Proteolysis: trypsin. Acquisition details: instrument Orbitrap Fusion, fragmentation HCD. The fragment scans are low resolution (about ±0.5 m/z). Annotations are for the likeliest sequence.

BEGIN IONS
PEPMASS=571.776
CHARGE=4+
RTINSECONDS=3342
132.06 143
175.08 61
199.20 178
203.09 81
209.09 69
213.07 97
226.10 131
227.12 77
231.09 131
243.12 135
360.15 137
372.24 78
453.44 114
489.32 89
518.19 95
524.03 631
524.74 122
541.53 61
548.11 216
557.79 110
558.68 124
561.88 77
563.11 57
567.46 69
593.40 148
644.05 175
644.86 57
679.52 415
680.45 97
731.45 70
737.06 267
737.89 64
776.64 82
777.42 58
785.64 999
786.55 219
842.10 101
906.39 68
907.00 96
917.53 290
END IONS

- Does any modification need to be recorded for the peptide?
  Negative.

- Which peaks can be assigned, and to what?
  175.08 y1 | 489.32 y8++ | 557.79 y9++ | 593.40 y10++ | 644.05 y11++ | 679.52 y12++ | 453.44 y12+++ | 737.06 y13++ | 785.64 y14++ | 524.03 y14+++ | 842.10 y15++ | 561.88 y15+++ | 243.12 b2 | 226.10 b2-NH3 | 541.53 b10-H2O++ | 567.46 parent-H2O++++

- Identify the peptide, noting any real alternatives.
  NQTEELPDATAHAEMMAIRR
Confidence in the match: 99%